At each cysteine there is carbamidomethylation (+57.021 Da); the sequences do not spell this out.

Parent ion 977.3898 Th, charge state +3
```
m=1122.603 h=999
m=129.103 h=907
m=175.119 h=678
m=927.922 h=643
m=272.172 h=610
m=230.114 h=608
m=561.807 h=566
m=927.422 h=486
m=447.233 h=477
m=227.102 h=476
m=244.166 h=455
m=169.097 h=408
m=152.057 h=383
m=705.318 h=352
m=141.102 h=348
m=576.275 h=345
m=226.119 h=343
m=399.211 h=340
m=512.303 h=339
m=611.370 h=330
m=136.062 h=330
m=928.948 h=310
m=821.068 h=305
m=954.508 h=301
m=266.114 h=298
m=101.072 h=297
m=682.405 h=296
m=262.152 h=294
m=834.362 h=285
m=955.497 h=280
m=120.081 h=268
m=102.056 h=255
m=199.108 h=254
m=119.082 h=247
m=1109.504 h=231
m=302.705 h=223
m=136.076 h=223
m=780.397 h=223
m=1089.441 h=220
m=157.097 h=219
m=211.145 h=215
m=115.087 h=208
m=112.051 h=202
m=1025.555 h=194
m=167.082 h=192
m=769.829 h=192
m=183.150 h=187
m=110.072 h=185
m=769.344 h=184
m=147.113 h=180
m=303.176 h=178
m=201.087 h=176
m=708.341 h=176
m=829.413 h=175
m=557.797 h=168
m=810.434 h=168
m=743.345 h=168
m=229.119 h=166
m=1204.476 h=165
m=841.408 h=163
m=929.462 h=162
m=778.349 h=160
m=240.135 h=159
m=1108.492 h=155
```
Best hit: GVDDIVRAEEEDGGGEDGS[Phospho]EEEEGSGAR
Certainty: highly likely
Calculated mass: 2929.1371 Da
Mass error: +3.6 ppm
Bond coverage: 8 of 27
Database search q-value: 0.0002
Source protein: Uncharacterized protein (NCU10622, A7UX77)
Organism: Neurospora crassa
Order not fixed by the main ion series: G1-V2, D3-E9, E10-E20, G24-S25, G26-A27
Peak assignments:
```
m=1122.603 h=999 <unassigned>
m=129.103 h=907 <a2>
m=175.119 h=678 <y1>
m=927.922 h=643 <unassigned>
m=272.172 h=610 <unassigned>
m=230.114 h=608 <unassigned>
m=561.807 h=566 <unassigned>
m=927.422 h=486 <unassigned>
m=447.233 h=477 <y5>
m=227.102 h=476 <unassigned>
m=244.166 h=455 <unassigned>
m=169.097 h=408 <unassigned>
m=152.057 h=383 <unassigned>
m=705.318 h=352 <y7>
m=141.102 h=348 <unassigned>
m=576.275 h=345 <y6>
m=226.119 h=343 <unassigned>
m=399.211 h=340 <unassigned>
m=512.303 h=339 <unassigned>
m=611.370 h=330 <unassigned>
m=136.062 h=330 <unassigned>
m=928.948 h=310 <unassigned>
m=821.068 h=305 <unassigned>
m=954.508 h=301 <unassigned>
m=266.114 h=298 <unassigned>
m=101.072 h=297 <unassigned>
m=682.405 h=296 <unassigned>
m=262.152 h=294 <unassigned>
m=834.362 h=285 <y8>
m=955.497 h=280 <b9>
m=120.081 h=268 <unassigned>
m=102.056 h=255 <Imm-E>
m=199.108 h=254 <unassigned>
m=119.082 h=247 <unassigned>
m=1109.504 h=231 <unassigned>
m=302.705 h=223 <unassigned>
m=136.076 h=223 <unassigned>
m=780.397 h=223 <unassigned>
m=1089.441 h=220 <y11-H3PO4>
m=157.097 h=219 <b2>
m=211.145 h=215 <unassigned>
m=115.087 h=208 <unassigned>
m=112.051 h=202 <unassigned>
m=1025.555 h=194 <unassigned>
m=167.082 h=192 <unassigned>
m=769.829 h=192 <unassigned>
m=183.150 h=187 <unassigned>
m=110.072 h=185 <unassigned>
m=769.344 h=184 <unassigned>
m=147.113 h=180 <unassigned>
m=303.176 h=178 <y3>
m=201.087 h=176 <unassigned>
m=708.341 h=176 <unassigned>
m=829.413 h=175 <unassigned>
m=557.797 h=168 <unassigned>
m=810.434 h=168 <unassigned>
m=743.345 h=168 <unassigned>
m=229.119 h=166 <unassigned>
m=1204.476 h=165 <y12-H3PO4>
m=841.408 h=163 <unassigned>
m=929.462 h=162 <unassigned>
m=778.349 h=160 <unassigned>
m=240.135 h=159 <unassigned>
m=1108.492 h=155 <unassigned>
```

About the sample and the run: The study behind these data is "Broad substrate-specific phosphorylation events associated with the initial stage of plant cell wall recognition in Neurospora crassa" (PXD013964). The sample was taken from Neurospora crassa. Experimental condition: strain: FGSC 2489; genotype: wild type; medium: Vogel's salts, pre-grown on 2% sucrose; treatment: glucomannodextrins; dose: 2 mM; time: 2 minute; extract: IMAC phosphopeptide enrichment. Digest: trypsin. These spectra were measured on Q Exactive.